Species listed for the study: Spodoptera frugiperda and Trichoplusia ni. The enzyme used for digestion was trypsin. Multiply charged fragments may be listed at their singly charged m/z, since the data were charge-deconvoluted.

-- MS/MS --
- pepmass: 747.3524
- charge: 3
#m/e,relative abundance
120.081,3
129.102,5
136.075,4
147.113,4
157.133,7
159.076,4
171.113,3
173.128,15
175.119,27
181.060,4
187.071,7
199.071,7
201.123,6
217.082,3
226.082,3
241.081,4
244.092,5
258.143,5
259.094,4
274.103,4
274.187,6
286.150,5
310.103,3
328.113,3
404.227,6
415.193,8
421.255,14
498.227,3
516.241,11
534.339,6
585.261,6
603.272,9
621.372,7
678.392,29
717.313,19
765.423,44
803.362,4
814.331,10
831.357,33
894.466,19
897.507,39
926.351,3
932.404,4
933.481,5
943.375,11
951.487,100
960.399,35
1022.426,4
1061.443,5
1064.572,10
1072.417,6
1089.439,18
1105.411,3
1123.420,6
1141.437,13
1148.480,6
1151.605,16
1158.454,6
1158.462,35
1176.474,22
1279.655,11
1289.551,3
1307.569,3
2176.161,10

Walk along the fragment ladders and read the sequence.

The precursor ion at m/z 747.3524 carries charge 3+, so its neutral mass is 2239.035 Da.

y ladder (C-terminus first), start = water + proton (19.018):
y1 175.119: +156.101 = R
y2 274.187: +99.068 = V
y3 421.255: +147.068 = F
y4 534.339: +113.084 = L/I
y5 621.372: +87.033 = S
y6 678.392: +57.020 = G
y7 765.423: +87.031 = S
y8 894.466: +129.043 = E
y9 951.487: +57.021 = G
y10 1064.572: +113.085 = L/I
y11 1151.605: +87.033 = S
What is left from the last y ion to MH+: 1088.44 = an unassigned stretch

b series | from N-terminus | start H+ (1.007):
b2 286.150: +285.143 = a gap that may be E + R, or V + W (this step gives no order)
b3 415.193: +129.043 = E
b4 516.241: +101.048 = T
b5 603.272: +87.031 = S
b6 717.313: +114.041 = N
b7 831.357: +114.044 = N
b8 960.399: +129.042 = E
b9 1089.439: +129.040 = E
b10 1176.474: +87.035 = S
b11 1289.551: +113.077 = L/I

Reading, N- to C-terminus: <gap 285.143>ETSNNEESLGESGSLFVR (unresolved stretches are given as masses). Read L as L or I.

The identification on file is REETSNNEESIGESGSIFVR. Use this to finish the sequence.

RE weighs 285.144, for the gap of 285.143.
Its calculated mass is 2239.035 Da, and the precursor gives 2239.035.

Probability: 0.99
Fragment annotation: y1+ = 175.119, y2+ = 274.187, y3+ = 421.255, y4+ = 534.339, y5+ = 621.372, y6+ = 678.392, y7+ = 765.423, y8+ = 894.466, y9+ = 951.487, y10+ = 1064.572, y11+ = 1151.605, b2+ = 286.150, b3+ = 415.193, b4+ = 516.241, b5+ = 603.272, b6+ = 717.313, b7+ = 831.357, b8+ = 960.399, b9+ = 1089.439, b10+ = 1176.474, b11+ = 1289.551, y3-NH3+ = 404.227, y9-H2O+ = 933.481, b4-H2O+ = 498.227, b5-H2O+ = 585.261, b7-NH3+ = 814.331, b8-NH3+ = 943.375, b9-NH3+ = 1072.417, b10-H2O+ = 1158.462, a7+ = 803.362, a8+ = 932.404, a9+ = 1061.443, a10+ = 1148.480, int(GE-CO) = 159.076, int(IG) = 171.113, int(SI-CO) = 173.128, int(GE) = 187.071, int(ES-H2O) = 199.071, int(SI) = 201.123, int(ES) = 217.082, int(NE-H2O) = 226.082, int(EE-H2O) = 241.081, int(NE) = 244.092, int(SIG) = 258.143, int(EE) = 259.094, int(GES) = 274.103, immonium F = 120.081